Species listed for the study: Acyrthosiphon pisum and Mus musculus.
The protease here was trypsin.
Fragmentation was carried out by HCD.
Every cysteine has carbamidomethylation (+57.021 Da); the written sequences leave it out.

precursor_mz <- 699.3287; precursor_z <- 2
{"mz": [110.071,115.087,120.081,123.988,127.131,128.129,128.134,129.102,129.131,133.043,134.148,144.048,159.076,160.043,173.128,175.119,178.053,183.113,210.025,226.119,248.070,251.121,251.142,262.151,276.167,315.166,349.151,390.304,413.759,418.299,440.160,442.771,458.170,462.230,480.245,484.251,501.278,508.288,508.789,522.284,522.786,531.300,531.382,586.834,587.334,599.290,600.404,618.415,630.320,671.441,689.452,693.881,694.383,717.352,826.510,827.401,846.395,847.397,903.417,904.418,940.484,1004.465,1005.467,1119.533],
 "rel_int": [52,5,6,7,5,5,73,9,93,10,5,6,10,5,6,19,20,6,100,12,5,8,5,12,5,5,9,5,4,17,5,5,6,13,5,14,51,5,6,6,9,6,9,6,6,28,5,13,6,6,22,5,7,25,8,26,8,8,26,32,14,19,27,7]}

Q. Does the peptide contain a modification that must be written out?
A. Yes. On the peptide: cyclisation to pyroglutamate on the N-terminus.

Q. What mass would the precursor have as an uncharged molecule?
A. Neutral mass: 1396.643 Da; formula: (m/z − 1.00728) × 2.

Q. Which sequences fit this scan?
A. [Gln->pyro-Glu]-QVSCLEVHAESR [99%]

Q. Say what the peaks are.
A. 175.119 y1 | 262.151 y2 | 462.230 y4 | 599.290 y5 | 827.401 y7 | 940.484 y8 | 458.170 b4 | 440.160 b4-H2O | 183.113 a2 | 110.071 immonium H | 133.043 immonium C(cam)

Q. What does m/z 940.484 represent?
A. It is y8 at m/z 940.484: the last 8 residues (LEVHAESR), charge 1+.

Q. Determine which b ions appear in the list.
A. b4.

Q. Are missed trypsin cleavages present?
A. None.